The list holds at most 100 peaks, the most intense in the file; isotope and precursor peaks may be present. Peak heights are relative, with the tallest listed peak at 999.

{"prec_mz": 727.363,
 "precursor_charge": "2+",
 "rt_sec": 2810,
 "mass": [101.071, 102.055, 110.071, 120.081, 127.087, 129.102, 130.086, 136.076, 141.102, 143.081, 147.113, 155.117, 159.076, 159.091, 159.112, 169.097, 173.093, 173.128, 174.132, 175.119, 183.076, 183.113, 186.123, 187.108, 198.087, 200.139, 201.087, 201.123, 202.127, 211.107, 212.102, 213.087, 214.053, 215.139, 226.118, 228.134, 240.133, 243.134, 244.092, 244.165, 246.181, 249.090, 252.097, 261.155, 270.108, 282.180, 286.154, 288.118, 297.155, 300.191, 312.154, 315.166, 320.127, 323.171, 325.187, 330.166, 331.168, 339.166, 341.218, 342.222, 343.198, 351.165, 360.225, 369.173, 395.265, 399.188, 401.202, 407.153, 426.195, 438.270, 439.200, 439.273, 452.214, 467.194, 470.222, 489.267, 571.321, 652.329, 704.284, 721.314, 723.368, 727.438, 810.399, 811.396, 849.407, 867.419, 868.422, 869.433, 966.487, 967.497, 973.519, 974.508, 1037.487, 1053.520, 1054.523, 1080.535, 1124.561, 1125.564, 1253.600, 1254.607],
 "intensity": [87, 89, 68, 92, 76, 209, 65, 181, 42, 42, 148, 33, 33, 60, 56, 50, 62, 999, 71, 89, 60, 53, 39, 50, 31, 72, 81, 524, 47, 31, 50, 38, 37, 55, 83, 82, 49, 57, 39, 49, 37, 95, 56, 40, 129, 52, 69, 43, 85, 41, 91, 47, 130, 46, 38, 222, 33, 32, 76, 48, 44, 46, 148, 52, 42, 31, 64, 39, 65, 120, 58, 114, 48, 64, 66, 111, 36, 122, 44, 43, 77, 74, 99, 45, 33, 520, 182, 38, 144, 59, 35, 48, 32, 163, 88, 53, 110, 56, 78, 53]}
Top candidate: SIEASVGSAYENVK [firm, 99%]
Modified residues: none | Calculated monoisotopic mass: 1452.7096 Da | Intensity explained: 66% | Cleavages seen: 12 of 13 | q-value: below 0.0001 | Neutral mass: 1452.711 Da | Residues the ladder does not order: S1-I2
Peak identities: 102.055 immonium E, 129.102 y1-18, 130.086 y1-17, 136.076 immonium Y, 147.113 y1, 159.076 internal AS, 159.112 internal SV-28, 169.097 internal SV-18, 173.093 internal EA-28, 173.128 a2, 174.132 a2 13C, 183.076 internal EA-18, 183.113 b2-18, 187.108 internal SV, 201.087 internal EA, 201.123 b2, 202.127 b2 13C, 215.139 internal IE-28, 243.134 internal IE, 244.092 internal EN, 246.181 y2, 270.108 internal EAS-18, 288.118 internal EAS, 312.154 b3-18, 315.166 internal ASVG, 330.166 b3, 331.168 b3 13C, 343.198 y3-17, 360.225 y3, 401.202 b4, 407.153 internal YEN, 470.222 b5-18, 489.267 y4, 652.329 y5, 723.368 y6, 810.399 y7, 811.396 y7 13C, 849.407 y8-18, 867.419 y8, 868.422 y8 13C, 869.433 y8 13C2, 966.487 y9, 967.497 y9 13C, 1053.520 y10, 1054.523 y10 13C, 1124.561 y11, 1125.564 y11 13C, 1253.600 y12, 1254.607 y12 13C

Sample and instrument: Sample source (organism): Drosophila melanogaster. Peptides were produced with trypsin as the protease. Measured on Q Exactive (HCD).